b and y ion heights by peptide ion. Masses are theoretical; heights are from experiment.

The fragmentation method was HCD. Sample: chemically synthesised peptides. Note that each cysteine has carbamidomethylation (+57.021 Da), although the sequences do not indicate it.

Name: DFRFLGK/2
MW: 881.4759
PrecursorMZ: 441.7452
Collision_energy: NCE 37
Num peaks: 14
147.113 49 y1
204.134 60 y2
263.103 13 b2
283.640 1 b4(2+)
310.698 1 y5(2+)
317.218 7 y3
384.232 27 y6(2+)
419.204 100 b3
464.287 8 y4
566.272 54 b4
620.388 16 y5
679.356 17 b5
736.378 24 b6
767.456 3 y6

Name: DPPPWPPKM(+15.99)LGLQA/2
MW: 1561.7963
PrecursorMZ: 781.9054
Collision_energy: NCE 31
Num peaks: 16
213.087 52 b2
218.114 28 y2
310.140 44 b3
407.193 13 b4
593.272 30 b5
648.339 4 y6
675.866 100 y12(2+)
724.392 19 y13(2+)
737.382 4 b13(2+)
873.486 13 y8
970.539 84 y9
1156.618 8 y10
1232.613 7 b11
1253.671 24 y11
1345.697 12 b12
1350.724 18 y12

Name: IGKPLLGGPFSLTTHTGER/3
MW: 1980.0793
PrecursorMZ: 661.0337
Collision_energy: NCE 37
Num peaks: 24
171.113 20 b2
175.119 44 y1
299.208 20 b3
300.148 22 y5(2+)
304.162 11 y2
361.183 22 y3
462.231 52 y4
501.254 11 y9(2+)
599.290 52 y5
623.315 18 y11(2+)
651.826 19 y12(2+)
680.336 26 y13(2+)
700.337 51 y6
736.472 16 b8
736.878 23 y14(2+)
801.385 100 y7
841.947 19 y16(2+)
914.469 51 y8
1001.501 64 y9
1148.569 16 y10
1245.622 38 y11
1302.644 26 y12
1359.665 44 y13
1472.749 20 y14

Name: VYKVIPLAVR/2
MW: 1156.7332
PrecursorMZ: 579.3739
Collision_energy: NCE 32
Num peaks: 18
175.119 12 y1
263.139 10 b2
274.187 1 y2
278.184 1 y5(2+)
334.726 2 y6(2+)
345.224 1 y3
391.234 14 b3
407.265 1 b7(2+)
448.308 33 y8(2+)
458.309 1 y4
490.302 32 b4
529.840 11 y9(2+)
555.361 100 y5
603.386 9 b5
668.445 74 y6
767.514 88 y7
895.609 38 y8
1058.672 3 y9

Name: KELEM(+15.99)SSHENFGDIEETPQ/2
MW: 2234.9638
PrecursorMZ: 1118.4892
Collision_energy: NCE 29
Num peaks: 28
147.076 9 y1
244.129 100 y2
258.145 1 b2
345.177 14 y3
371.229 1 b3
474.219 1 y4
500.271 1 b4
601.261 1 b10(2+)
603.262 1 y5
647.307 1 b5
674.796 2 b11(2+)
703.306 1 b12(2+)
716.346 1 y6
734.339 1 b6
751.823 1 y13(2+)
760.820 18 b13(2+)
795.339 1 y14(2+)
817.362 7 b14(2+)
821.371 1 b7
881.883 10 b15(2+)
946.404 12 b16(2+)
958.430 2 b8
996.928 15 b17(2+)
1045.455 2 b18(2+)
1087.472 3 b9
1201.515 2 b10
1348.584 2 b11
1520.632 1 b13

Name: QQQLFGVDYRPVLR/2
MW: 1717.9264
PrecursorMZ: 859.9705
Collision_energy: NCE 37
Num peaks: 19
175.119 100 y1
257.124 67 b2
288.203 6 y2
385.183 43 b3
459.761 6 y7(2+)
484.324 79 y4
498.267 8 b4
611.341 7 y10(2+)
645.336 5 b5
667.883 12 y11(2+)
731.912 9 y12(2+)
795.941 6 y13(2+)
801.425 6 b7
803.489 95 y6
918.516 17 y7
1074.605 11 y9
1221.674 18 y10
1334.758 7 y11
1544.822 6 b13